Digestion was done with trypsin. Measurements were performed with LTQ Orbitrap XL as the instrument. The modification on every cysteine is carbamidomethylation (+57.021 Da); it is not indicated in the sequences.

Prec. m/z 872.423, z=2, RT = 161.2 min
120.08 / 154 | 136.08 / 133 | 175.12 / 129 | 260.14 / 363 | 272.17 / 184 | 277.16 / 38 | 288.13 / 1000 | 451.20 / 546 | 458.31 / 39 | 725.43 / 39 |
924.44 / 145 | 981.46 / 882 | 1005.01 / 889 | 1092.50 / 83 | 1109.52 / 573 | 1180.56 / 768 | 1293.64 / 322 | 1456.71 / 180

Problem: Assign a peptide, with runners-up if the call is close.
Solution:
1. TWYLAQGGSEAELYR - 99%

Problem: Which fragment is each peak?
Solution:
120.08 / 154 ? | 136.08 / 133 immonium Y | 175.12 / 129 y_1+ | 260.14 / 363 a_2+ | 272.17 / 184 ? | 277.16 / 38 int(YL) | 288.13 / 1000 b_2+ | 451.20 / 546 b_3+ | 458.31 / 39 ? | 725.43 / 39 ? |
924.44 / 145 y_8+ | 981.46 / 882 y_9+ | 1005.01 / 889 ? | 1092.50 / 83 y_10-NH3+ | 1109.52 / 573 y_10+ | 1180.56 / 768 y_11+ | 1293.64 / 322 y_12+ | 1456.71 / 180 y_13+

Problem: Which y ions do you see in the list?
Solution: y1, y8, y9, y10, y11, y12 and y13.

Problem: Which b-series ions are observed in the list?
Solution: b2 and b3.